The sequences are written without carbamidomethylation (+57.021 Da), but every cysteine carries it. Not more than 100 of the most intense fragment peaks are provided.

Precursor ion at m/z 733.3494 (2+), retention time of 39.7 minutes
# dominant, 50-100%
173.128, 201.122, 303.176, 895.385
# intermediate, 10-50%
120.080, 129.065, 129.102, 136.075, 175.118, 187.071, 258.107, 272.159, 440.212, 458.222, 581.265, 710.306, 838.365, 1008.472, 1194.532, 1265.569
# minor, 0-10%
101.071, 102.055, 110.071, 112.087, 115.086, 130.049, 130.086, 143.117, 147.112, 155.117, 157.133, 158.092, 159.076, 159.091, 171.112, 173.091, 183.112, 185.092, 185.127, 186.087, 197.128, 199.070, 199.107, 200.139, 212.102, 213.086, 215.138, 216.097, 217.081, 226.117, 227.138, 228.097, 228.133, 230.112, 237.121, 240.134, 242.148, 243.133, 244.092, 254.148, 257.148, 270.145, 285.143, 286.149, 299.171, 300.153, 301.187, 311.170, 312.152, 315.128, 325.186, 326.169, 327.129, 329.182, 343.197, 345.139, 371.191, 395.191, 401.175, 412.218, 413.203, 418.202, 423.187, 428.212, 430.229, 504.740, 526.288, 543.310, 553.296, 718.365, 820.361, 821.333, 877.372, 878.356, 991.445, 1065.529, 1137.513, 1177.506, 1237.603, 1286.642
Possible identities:
  SLAGEIGQEYDQR, 99%
Theoretical neutral mass: 1464.6845 Da; Error: -0.2 ppm; Bonds covered: 11 of 12; Neutral mass: 1464.684 Da; Order taken from the database: S1-L2
Interpreted peaks: [(175.118, "y1"), (303.176, "y2"), (418.202, "y3"), (581.265, "y4"), (710.306, "y5"), (838.365, "y6"), (895.385, "y7"), (1008.472, "y8"), (504.740, "y8++"), (1137.513, "y9"), (1194.532, "y10"), (1265.569, "y11"), (201.122, "b2"), (272.159, "b3"), (329.182, "b4"), (458.222, "b5"), (158.092, "y1-NH3"), (286.149, "y2-NH3"), (401.175, "y3-NH3"), (820.361, "y6-H2O"), (821.333, "y6-NH3"), (877.372, "y7-H2O"), (878.356, "y7-NH3"), (991.445, "y8-NH3"), (1177.506, "y10-NH3"), (183.112, "b2-H2O"), (254.148, "b3-H2O"), (311.170, "b4-H2O"), (440.212, "b5-H2O"), (553.296, "b6-H2O"), (173.128, "a2"), (301.187, "a4"), (430.229, "a5"), (129.065, "internal-AG"), (143.117, "internal-IG-CO"), (157.133, "internal-LA-CO"), (159.076, "internal-GE-CO"), (171.112, "internal-IG"), (185.127, "internal-LA"), (186.087, "internal-GQ"), (187.071, "internal-GE"), (215.138, "internal-EI-CO"), (216.097, "internal-DQ-CO"), (230.112, "internal-QE-CO"), (242.148, "internal-LAG"), (243.133, "internal-EI"), (244.092, "internal-DQ"), (258.107, "internal-QE"), (299.171, "internal-IGQ"), (300.153, "internal-GEI"), (315.128, "internal-GQE"), (371.191, "internal-LAGE"), (428.212, "internal-EIGQ"), (101.071, "imm(Q)"), (102.055, "imm(E)"), (112.087, "imm(R-NH3)"), (136.075, "imm(Y)")]

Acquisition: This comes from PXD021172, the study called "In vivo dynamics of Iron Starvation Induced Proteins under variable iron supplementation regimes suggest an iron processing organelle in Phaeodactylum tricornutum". Sample origin: Phaeodactylum tricornutum. Recorded for this sample: material: cells. Proteolysis was carried out with trypsin. Analysis was carried out on Q Exactive Plus.